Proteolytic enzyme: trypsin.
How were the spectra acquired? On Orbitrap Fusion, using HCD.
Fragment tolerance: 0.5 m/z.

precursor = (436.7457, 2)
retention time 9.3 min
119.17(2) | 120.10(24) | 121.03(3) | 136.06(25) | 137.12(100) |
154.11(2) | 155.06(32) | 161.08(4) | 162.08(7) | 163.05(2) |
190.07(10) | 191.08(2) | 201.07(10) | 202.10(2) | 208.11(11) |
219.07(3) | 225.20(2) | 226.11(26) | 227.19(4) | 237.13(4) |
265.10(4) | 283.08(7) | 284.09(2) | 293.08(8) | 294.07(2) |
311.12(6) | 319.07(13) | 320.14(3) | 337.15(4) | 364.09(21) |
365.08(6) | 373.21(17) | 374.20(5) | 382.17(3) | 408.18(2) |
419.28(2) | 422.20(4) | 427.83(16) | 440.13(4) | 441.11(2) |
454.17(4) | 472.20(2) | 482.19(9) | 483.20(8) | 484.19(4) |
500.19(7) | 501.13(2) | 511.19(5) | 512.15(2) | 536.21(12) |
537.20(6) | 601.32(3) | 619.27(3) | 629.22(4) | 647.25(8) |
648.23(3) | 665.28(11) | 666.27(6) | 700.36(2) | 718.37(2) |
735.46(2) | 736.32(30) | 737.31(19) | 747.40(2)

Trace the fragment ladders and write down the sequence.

The 2+ precursor ion, m/z 436.7457, has neutral mass 871.477 Da.

Take water plus a proton (19.018) as the start and read the y series from the C-terminus:
y ion 155.06: +136.04 = residues left unassigned
y ion 226.11: +71.05 = A
y ion 373.21: +147.10 = F
y ion 536.21: +163.00 = Y
y ion 665.28: +129.07 = E
y ion 736.32: +71.04 = A
MH+ exceeds the last y ion by 136.16, corresponding to residues left unassigned

Start at 1.007 (a proton) and follow the b series from the N-terminus:
b ion 208.11: +207.10 = residues left unassigned
b ion 337.15: +129.04 = E
b ion 500.19: +163.04 = Y
Spacing between the final b ion and MH+ minus water: 354.28 = residues left unassigned

That gives {136.16}AEYFA{136.04}; these steps do not settle the rest.

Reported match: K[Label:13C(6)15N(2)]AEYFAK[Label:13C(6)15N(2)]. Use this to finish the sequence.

- K[Label:13C(6)15N(2)]: calculated 136.109, observed 136.16
- K[Label:13C(6)15N(2)]: calculated 136.109, observed 136.04
The peptide's calculated mass is 871.477 Da.

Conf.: near certain, 99%
Annotated peaks: 155.06 -> y1, 226.11 -> y2, 373.21 -> y3, 536.21 -> y4, 665.28 -> y5, 736.32 -> y6, 208.11 -> b2, 337.15 -> b3, 500.19 -> b4, 137.12 -> y1-H2O, 190.07 -> b2-H2O, 319.07 -> b3-H2O, 482.19 -> b4-H2O, 629.22 -> b5-H2O, 700.36 -> b6-H2O, 472.20 -> a4, 619.27 -> a5, 427.83 -> p-H2O 2+, 120.10 -> immonium F, 136.06 -> immonium Y, 374.20 -> y3 M+1, 501.13 -> b4 M+1, 666.27 -> y5 M+1, 737.31 -> y6 M+1